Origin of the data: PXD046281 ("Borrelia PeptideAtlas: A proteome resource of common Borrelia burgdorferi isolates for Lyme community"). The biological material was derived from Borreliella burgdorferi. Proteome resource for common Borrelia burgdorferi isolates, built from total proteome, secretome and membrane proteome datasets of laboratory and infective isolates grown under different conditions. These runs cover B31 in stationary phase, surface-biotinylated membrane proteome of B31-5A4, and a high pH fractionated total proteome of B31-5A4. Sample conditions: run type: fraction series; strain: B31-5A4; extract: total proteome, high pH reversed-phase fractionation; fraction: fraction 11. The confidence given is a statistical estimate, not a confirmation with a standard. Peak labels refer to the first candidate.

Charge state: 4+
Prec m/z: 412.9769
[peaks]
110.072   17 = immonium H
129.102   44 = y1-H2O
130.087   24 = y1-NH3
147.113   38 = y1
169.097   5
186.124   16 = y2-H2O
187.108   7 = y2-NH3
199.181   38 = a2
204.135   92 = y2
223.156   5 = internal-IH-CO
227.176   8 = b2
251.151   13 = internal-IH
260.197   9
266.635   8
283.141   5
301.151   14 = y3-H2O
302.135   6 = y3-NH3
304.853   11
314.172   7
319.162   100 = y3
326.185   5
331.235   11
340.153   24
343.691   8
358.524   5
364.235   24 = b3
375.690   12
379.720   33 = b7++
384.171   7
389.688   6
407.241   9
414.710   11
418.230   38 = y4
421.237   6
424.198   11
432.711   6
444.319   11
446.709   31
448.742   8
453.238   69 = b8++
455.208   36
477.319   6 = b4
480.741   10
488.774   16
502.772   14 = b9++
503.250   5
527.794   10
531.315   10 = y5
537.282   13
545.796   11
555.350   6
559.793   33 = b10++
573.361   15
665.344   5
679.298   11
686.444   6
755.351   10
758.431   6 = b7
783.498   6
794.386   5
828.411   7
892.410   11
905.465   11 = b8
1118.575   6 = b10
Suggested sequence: LIHLSHGM[Oxidation]VNLVDGK (0.99)
Elemental formula: C72H121N21O21S
Theoretical neutral mass: 1647.8767 Da
Precursor neutral mass: 1647.878 Da